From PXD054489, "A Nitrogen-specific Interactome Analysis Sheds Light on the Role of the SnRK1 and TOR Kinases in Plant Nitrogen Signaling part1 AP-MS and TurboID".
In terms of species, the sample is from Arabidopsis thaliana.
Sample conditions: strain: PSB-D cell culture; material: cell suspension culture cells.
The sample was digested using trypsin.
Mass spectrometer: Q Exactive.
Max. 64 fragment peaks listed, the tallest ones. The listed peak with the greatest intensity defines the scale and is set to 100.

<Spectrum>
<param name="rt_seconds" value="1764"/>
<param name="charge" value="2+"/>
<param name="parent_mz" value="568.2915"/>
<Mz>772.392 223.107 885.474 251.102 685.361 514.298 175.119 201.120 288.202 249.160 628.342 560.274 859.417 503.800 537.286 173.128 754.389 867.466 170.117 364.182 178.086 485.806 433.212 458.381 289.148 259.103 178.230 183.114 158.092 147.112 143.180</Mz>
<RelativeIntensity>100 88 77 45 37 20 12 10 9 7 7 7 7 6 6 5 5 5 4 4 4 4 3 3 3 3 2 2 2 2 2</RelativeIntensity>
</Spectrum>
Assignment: SYLSGNPEIR [0.99]
Calculated monoisotopic mass: 1134.5669 Da; Bond coverage: 7 of 9; Taxon: Arabidopsis thaliana; Measured neutral mass: 1134.568 Da; Stretches of unproven order: S1-Y2, P7-E8
Ions assigned:
ion	m/z
y1-NH3	158.092
y1	175.119
a2	223.107
b2	251.102
int SGN	259.103
y2	288.202
b3	364.182
y4	514.298
y5	628.342
y6	685.361
y7-H2O	754.389
y7	772.392
y8-H2O	867.466
y8	885.474